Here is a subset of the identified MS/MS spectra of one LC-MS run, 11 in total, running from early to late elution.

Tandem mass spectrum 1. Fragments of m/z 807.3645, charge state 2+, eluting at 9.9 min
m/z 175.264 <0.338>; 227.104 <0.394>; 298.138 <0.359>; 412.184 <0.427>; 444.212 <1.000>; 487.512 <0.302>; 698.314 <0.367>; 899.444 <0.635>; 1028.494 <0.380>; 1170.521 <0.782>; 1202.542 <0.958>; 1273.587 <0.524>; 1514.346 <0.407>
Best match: GGPEASSEGGRNAPQAE
Confidence: 0.90
Intensity explained: 80% | Order taken from the database: G1-E4, G9-A13, P14-Q15, A16-E17
Annotation:
internal PE	227.104
b5	412.184
y4	444.212
b15++	698.314
y9	899.444
y10	1028.494
b13	1170.521
y12	1202.542
y13	1273.587

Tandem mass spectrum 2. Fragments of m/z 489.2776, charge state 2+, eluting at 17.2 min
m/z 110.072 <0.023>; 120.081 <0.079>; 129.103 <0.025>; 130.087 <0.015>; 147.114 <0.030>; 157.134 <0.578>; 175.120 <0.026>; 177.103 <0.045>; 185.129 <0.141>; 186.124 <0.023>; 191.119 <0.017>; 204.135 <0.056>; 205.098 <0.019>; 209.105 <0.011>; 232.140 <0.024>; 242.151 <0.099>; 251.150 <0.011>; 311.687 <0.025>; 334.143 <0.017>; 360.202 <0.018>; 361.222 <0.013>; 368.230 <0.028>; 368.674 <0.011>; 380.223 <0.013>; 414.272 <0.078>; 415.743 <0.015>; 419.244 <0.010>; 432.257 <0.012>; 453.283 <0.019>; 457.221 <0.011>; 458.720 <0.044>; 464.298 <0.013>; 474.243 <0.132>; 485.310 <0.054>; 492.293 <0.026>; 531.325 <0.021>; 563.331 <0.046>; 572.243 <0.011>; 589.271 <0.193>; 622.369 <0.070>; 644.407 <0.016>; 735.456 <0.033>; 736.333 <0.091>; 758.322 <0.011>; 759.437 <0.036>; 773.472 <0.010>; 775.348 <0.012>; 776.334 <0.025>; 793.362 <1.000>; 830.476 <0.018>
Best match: FADLVKER
Confidence: 0.90
Intensity explained: 8% | Order taken from the database: K6-E7
Annotation:
Imm-F	120.081
y1	175.120
a2	191.119
b3	334.143
y6++	380.223
y7++	415.743
y3	432.257
y4	531.325
y5	644.407
y6	759.437
y7	830.476
Probably co-isolated: AGIIHAPIGK, 2+, precursor 488.80. Ions: y1 147.114, y2 204.135, b3 242.151, y4 414.272, y5 485.310, b5 492.293, b6 563.331, y6 622.369, y7 735.456, b8 773.472

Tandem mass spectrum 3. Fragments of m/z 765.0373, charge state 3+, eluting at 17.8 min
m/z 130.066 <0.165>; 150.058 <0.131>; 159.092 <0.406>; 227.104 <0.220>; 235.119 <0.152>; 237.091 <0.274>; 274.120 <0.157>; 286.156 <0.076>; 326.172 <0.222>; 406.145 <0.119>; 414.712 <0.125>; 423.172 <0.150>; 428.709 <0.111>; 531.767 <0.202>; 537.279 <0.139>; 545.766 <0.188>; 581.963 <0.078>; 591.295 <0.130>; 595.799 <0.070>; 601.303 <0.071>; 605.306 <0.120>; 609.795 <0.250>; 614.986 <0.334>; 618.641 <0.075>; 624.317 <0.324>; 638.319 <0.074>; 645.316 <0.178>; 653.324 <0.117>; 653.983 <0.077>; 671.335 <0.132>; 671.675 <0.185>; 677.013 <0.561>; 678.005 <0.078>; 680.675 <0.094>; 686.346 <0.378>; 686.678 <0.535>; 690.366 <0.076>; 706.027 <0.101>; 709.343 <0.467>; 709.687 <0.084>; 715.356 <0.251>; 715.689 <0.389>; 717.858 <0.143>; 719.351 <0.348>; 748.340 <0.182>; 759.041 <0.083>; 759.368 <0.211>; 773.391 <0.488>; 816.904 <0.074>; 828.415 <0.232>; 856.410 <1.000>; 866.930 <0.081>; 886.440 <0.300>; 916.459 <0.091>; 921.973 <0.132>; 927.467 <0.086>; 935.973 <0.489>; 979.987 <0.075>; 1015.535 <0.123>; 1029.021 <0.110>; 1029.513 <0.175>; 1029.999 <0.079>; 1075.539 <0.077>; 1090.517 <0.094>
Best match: VYRGENHPHQAQKPEVWSM
Confidence: 0.99
Intensity explained: 53% | Order taken from the database: V1-E5, P8-H9, P14-E15
Annotation:
y1	150.058
Imm-W	159.092
internal PE	227.104
internal HP	235.119
y2	237.091
internal WS	274.120
internal VW	286.156
internal PEV	326.172
y3	423.172
b7++	428.709
b9++	545.766
b5	605.306
b10++	609.795
b11++	645.316
b12++	709.343
b6	719.351
y6	748.340
p-H2O+++	759.041
p-NH3+++	759.368
b13++	773.391
a7	828.415
b7	856.410
b15++	886.440
b16-NH3++	927.467
b16++	935.973
b17++	1029.021
y9	1075.539
b9	1090.517

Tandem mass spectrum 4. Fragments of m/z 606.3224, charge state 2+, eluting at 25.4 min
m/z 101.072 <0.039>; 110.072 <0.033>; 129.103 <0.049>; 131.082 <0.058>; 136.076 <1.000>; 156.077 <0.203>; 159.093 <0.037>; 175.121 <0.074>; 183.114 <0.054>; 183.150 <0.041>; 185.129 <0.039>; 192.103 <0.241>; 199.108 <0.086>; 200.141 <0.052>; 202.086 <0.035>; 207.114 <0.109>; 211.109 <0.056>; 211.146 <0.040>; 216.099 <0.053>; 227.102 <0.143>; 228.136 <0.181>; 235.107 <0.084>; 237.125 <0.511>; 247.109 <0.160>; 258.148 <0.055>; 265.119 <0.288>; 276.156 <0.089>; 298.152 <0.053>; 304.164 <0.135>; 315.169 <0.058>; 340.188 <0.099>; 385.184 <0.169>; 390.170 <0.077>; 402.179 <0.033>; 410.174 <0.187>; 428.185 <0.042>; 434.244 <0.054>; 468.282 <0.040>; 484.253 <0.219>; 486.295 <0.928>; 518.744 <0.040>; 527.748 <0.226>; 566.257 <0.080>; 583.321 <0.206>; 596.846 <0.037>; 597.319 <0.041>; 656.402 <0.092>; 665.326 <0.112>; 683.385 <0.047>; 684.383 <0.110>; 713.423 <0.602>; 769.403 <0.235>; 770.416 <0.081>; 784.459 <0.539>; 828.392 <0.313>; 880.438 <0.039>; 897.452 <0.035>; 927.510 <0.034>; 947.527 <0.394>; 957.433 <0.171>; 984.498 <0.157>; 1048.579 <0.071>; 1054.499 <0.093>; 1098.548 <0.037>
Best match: YTYAGGIPIEK
Confidence: 0.99
Intensity explained: 58% | Order taken from the database: G6-I7, P8-I9, E10-K11
Annotation:
y1-H2O	129.103
Imm-Y	136.076
internal IP-CO	183.150
internal YA-CO	207.114
internal IP	211.146
internal GGI	228.136
internal YA	235.107
a2	237.125
b2-H2O	247.109
y2-H2O	258.148
b2	265.119
y2	276.156
internal PIE	340.188
b3-H2O	410.174
b3	428.185
y4-H2O	468.282
y4	486.295
p-H2O++	597.319
y6	656.402
y7	713.423
y8	784.459
y9	947.527
y10	1048.579
Probably co-isolated: SAPEYVFDER, 2+, precursor 606.78. Ions: y1 175.121, y2 304.164, y4 566.257, y5 665.326, y6 828.392, y7 957.433

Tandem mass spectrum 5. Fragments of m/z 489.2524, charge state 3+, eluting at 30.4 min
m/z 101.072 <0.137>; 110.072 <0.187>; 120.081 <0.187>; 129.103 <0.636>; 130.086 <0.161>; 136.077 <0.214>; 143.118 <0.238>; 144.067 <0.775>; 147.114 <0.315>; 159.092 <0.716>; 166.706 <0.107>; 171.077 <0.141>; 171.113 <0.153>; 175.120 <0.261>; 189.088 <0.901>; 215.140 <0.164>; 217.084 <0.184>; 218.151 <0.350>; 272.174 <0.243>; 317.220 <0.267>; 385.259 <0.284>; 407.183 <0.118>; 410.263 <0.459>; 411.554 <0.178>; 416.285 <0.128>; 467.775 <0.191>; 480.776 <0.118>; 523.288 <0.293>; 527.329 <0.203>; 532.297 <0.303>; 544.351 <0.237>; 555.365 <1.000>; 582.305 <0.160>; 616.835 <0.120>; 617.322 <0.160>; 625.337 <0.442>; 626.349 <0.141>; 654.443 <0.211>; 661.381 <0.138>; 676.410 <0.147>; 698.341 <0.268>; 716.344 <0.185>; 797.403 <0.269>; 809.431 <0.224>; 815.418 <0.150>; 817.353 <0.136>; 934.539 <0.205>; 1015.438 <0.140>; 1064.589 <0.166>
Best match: DTWEDFKQVVAK
Confidence: 0.99
Intensity explained: 50% | Order taken from the database: D1-T2, F6-K7
Annotation:
Imm-Q	101.072
Imm-F	120.081
y1-H2O	129.103
y1-NH3	130.086
internal VA-CO	143.118
y1	147.114
Imm-W	159.092
internal VA	171.113
a2	189.088
b2	217.084
y2	218.151
y3	317.220
y7++	410.263
y4	416.285
y8++	467.775
y9-H2O++	523.288
y9++	532.297
y5	544.351
y10++	625.337
y8	934.539

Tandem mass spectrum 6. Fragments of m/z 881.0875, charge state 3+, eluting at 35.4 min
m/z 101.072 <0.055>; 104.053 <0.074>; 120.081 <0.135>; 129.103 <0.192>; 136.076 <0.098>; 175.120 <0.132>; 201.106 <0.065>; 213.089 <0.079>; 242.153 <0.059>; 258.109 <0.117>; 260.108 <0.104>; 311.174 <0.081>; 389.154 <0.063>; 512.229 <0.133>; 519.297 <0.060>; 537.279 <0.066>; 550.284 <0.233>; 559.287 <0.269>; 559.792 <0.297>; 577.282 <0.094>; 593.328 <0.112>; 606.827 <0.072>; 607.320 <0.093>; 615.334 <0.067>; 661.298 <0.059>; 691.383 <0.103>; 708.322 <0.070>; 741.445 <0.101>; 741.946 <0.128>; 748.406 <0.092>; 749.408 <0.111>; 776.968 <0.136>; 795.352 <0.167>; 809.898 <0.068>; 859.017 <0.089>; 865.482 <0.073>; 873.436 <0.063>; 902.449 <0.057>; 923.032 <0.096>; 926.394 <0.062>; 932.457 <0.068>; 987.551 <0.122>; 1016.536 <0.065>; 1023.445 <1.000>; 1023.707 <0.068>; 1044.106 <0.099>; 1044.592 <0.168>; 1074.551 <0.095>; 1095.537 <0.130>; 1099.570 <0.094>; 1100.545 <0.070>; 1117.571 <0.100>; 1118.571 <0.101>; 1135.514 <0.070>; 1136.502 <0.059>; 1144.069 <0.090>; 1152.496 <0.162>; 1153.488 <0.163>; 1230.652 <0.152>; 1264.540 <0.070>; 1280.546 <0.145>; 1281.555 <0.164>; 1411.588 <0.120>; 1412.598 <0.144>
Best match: KAFTATAGPGNTLMQEPMSMAEAMR
Confidence: 0.99
Intensity explained: 62% | Order taken from the database: K1-A5, T6-A7, P9-N11, A21-M24
Annotation:
Imm-Q	101.072
Imm-M	104.053
Imm-F	120.081
y1	175.120
internal QE	258.109
internal MQ	260.108
internal MQE	389.154
y9++	512.229
b5	519.297
b12-H2O++	550.284
b12++	559.287
b12++ isotope	559.792
y5	577.282
b13-H2O++	606.827
b13-NH3++	607.320
b7	691.383
y6	708.322
b8	748.406
y7	795.352
b16++	809.898
y8	926.394
b11	1016.536
y9	1023.445
b12-H2O	1099.570
b12-NH3	1100.545
b12	1117.571
b12 isotope	1118.571
y10	1152.496
b13	1230.652
y11	1280.546
y11 isotope	1281.555
y12	1411.588
y12 isotope	1412.598

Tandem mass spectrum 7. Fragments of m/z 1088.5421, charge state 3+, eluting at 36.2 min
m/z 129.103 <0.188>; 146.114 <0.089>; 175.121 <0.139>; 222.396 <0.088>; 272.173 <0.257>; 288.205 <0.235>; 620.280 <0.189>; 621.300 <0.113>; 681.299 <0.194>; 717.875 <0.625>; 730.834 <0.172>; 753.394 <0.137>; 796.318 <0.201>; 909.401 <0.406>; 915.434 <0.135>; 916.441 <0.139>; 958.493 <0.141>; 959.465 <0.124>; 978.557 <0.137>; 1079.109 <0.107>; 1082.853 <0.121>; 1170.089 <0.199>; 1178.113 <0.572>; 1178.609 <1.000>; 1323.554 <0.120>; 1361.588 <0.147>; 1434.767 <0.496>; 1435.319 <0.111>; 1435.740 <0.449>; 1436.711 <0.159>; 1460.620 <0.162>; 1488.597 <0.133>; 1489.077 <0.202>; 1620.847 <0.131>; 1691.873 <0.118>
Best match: EDEVGEHLPPEEVLANAPETEGQFFKVPR
Confidence: 0.90
Intensity explained: 53% | Order taken from the database: E1-H7, P9-E12, L14-N16, P18-E21, G22-V27
Annotation:
y1	175.121
y2	272.173
b12++	681.299
y12++	717.875
b13++	730.834
y13++	753.394
b7	796.318
b8	909.401
b17++	915.434
y8	978.557
p-NH3+++	1082.853
y21++	1178.113
y21++ isotope	1178.609
b12	1361.588

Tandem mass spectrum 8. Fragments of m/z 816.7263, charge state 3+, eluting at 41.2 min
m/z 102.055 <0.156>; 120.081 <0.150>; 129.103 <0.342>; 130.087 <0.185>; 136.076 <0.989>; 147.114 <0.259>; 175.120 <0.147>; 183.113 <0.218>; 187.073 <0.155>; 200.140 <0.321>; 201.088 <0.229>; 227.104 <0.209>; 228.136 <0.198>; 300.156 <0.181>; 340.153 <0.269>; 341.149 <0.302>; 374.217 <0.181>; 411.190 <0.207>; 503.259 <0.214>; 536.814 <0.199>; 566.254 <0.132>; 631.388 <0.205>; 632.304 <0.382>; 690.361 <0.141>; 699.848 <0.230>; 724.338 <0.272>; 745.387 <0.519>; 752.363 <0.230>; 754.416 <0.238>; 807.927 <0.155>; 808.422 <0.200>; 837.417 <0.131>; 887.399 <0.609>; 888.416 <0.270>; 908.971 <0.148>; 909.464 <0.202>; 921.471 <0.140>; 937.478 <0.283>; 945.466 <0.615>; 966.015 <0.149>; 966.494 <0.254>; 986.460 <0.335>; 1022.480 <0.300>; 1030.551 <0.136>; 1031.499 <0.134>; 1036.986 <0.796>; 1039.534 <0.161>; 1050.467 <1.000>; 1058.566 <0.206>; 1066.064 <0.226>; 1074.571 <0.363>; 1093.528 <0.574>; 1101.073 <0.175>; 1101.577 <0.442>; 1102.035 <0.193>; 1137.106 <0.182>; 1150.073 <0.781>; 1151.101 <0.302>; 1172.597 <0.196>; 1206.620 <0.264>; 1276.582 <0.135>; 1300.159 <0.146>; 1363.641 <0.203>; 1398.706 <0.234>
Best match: DRAFSFYYPENLEALEEAGAR
Confidence: 0.99
Intensity explained: 39% | Order taken from the database: D1-F6, P9-E10, E13-A14, A18-A20
Annotation:
Imm-E	102.055
Imm-F	120.081
Imm-Y	136.076
y1	175.120
internal PEN	341.149
y4	374.217
y5	503.259
y6	632.304
y13++	699.848
b6	724.338
y7	745.387
b12++	752.363
b7	887.399
y9	945.466
a8	1022.480
b8	1050.467
y10	1058.566
y11	1172.597
b10	1276.582
y13	1398.706

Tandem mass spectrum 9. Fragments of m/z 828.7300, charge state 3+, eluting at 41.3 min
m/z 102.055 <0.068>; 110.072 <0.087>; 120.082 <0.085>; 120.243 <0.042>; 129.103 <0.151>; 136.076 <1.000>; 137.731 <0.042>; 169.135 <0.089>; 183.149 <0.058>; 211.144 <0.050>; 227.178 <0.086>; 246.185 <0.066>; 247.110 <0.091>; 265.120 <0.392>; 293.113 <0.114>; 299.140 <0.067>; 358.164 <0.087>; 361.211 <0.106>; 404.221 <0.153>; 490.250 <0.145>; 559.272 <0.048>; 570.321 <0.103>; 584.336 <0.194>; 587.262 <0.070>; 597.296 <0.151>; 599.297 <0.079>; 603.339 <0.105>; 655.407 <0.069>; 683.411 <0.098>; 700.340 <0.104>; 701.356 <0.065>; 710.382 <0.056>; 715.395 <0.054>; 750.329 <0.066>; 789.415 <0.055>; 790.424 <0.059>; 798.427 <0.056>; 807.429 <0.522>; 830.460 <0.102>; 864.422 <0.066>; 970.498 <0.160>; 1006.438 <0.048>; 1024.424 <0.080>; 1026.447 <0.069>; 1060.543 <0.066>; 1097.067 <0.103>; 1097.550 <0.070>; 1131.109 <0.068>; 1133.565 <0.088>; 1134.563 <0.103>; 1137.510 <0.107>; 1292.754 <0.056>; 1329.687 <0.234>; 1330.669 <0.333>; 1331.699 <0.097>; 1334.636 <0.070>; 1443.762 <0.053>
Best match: EYYTNSFHIPVYYPISSFEK
Confidence: 0.90
Intensity explained: 54% | Order taken from the database: E1-Y2, Y3-F7, H8-I9, P10-V11, S16-K20
Annotation:
a1	102.055
Imm-H	110.072
Imm-F	120.082
y1-H2O	129.103
Imm-Y	136.076
a2	265.120
b2	293.113
y7++	404.221
y5	597.296
y6	710.382
y7-H2O	789.415
y13++	790.424
y7	807.429
y8	970.498
b8-H2O	1024.424
y9	1133.565
y9 isotope	1134.563
b9-H2O	1137.510
y11	1329.687
b11-NH3	1334.636

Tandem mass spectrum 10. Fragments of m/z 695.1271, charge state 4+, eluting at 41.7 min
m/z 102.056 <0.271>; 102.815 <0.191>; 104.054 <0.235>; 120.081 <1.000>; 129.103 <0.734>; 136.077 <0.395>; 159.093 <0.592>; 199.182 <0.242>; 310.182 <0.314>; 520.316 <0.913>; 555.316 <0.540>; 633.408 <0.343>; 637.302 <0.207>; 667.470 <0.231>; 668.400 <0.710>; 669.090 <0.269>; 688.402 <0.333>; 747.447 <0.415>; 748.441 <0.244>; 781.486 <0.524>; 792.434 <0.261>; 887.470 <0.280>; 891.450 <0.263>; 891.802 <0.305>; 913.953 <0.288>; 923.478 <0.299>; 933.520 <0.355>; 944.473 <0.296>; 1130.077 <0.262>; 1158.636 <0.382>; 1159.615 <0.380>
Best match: KSEPIIIFM(ox)ADKTEPGAWNLPLYK
Confidence: 0.90
Intensity explained: 69% | Order taken from the database: K1-I5, F8-E14, P15-G16, P21-L22, Y23-K24
Annotation:
Imm-E	102.056
Imm-M	104.054
Imm-F	120.081
y1-H2O	129.103
Imm-Y	136.077
Imm-W	159.093
y2	310.182
y4	520.316
b5	555.316
y5	633.408
b6	668.400
y6	747.447
b7	781.486
b16++	887.470
y7	933.520
y10	1158.636
y20-H2O++	1159.615

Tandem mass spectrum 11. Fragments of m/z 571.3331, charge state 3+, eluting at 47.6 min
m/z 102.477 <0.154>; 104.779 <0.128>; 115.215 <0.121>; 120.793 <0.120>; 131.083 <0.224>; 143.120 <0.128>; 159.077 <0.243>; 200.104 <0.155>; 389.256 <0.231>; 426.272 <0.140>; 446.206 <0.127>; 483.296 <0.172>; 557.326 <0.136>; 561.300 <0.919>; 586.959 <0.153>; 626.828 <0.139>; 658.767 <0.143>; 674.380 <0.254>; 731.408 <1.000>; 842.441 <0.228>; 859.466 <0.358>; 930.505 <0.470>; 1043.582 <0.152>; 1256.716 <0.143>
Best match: SAVGIGALLAQGIGDTIR
Confidence: 0.90
Intensity explained: 72% | Order taken from the database: S1-A2, V3-L8, G14-D15, T16-R18
Annotation:
a2	131.083
b2	159.077
internal AQ	200.104
y3	389.256
internal LLAQ	426.272
y5	561.300
y6	674.380
y7	731.408
y8-NH3	842.441
y8	859.466
y9	930.505
y10	1043.582

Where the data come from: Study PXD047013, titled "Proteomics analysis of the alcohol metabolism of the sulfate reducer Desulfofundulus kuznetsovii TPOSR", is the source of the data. Taxonomy: Desulfofundulus sp. TPOSR. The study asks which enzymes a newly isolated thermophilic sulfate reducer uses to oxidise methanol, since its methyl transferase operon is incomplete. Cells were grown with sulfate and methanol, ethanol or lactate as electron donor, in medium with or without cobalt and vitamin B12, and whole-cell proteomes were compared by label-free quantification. Sample details: strain: TPOSR (DSM 110707); genome: GCF_011393055.1; material: cells; treatment: lactate (20 mM) as electron donor; time: mid-exponential phase. Proteins were cut into peptides with trypsin. Measured on Orbitrap Exploris 480 (HCD).